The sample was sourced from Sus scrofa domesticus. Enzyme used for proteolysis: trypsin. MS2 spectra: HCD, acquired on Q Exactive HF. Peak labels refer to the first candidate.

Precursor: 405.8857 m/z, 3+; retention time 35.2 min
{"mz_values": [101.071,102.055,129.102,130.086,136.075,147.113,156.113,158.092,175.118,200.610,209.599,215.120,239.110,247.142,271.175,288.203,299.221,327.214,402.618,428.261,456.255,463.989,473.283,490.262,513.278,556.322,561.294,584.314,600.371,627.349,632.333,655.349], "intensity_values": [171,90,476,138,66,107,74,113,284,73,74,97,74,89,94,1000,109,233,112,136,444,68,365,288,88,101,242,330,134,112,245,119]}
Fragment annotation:
175.118	y(1)
288.203	y(2)
490.262	y(4)
561.294	y(5)
632.333	y(6)
327.214	b(3)
456.255	b(4)
584.314	b(5)
655.349	b(6)
158.092	y(1)-NH3
271.175	y(2)-NH3
299.221	a(3)
428.261	a(4)
556.322	a(5)
101.071	Imm-Q
102.055	Imm-E
Putative peptide: RVAEQAASDLR - 0.99
Molecular formula: C49H86N18O18 | Monoisotopic mass: 1214.6367 Da | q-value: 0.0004 | Measured neutral mass: 1214.635 Da | Order not shown by the fragments: R1-A3, S8-D9